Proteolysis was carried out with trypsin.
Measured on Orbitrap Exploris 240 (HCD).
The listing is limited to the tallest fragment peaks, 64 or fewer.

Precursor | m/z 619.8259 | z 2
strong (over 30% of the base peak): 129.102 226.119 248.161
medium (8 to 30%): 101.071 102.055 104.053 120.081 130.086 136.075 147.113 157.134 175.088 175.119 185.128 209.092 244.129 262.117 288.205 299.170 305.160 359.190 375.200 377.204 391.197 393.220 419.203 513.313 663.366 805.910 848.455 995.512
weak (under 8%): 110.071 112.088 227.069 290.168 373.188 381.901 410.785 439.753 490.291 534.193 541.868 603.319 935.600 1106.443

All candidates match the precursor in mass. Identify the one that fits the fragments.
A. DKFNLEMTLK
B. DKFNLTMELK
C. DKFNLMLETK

C, namely DKFNLMLETK. Compare the matched b and y ions: 5 for A, 5 for B and 7 for C.

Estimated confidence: 0.99
Assignments: 102.055 -> imm(E) | 104.053 -> imm(M) | 120.081 -> imm(F) | 129.102 -> y(1)-H2O | 130.086 -> y(1)-NH3 | 147.113 -> y(1) | 226.119 -> b(2)-H2O | 244.129 -> b(2) | 248.161 -> y(2) | 359.190 -> y(3)-H2O | 373.188 -> b(3)-H2O | 375.200 -> internal-FNL | 377.204 -> y(3) | 391.197 -> b(3) | 490.291 -> y(4) | 603.319 -> y(5)-H2O | 848.455 -> y(7)